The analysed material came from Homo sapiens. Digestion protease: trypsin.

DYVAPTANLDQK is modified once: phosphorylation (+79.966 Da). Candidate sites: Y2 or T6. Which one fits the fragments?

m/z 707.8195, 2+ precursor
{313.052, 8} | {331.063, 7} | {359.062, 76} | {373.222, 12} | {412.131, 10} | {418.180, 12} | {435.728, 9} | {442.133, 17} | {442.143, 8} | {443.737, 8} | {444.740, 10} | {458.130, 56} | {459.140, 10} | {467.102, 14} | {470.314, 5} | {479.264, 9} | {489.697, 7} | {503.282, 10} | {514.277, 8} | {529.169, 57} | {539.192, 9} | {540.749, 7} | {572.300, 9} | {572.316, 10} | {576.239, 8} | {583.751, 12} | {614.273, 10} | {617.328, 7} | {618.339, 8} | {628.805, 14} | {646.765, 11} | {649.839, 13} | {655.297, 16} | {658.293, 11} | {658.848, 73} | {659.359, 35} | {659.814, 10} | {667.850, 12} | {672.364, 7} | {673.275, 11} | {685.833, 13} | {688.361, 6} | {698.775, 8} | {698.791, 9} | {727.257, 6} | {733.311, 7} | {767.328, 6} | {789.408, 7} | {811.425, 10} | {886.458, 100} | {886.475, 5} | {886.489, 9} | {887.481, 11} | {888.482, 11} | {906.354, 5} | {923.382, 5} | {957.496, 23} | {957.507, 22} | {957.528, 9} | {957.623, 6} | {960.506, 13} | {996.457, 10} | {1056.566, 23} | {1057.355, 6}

Modified at Y2: DY[Phospho]VAPTANLDQK. The fragment evidence, b(2) at 359.062, b(4) at 529.169 and y(8) at 886.458, agrees with Y2 but not with T6.

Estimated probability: 99%
Marked peaks:
886.458,y(8)
359.062,b(2)
529.169,b(4)
458.130,b(3)
1056.566,y(10)
957.496,y(9)
503.282,y(4)
443.737,y(8)++
617.328,y(5)
789.408,y(7)
688.361,y(6)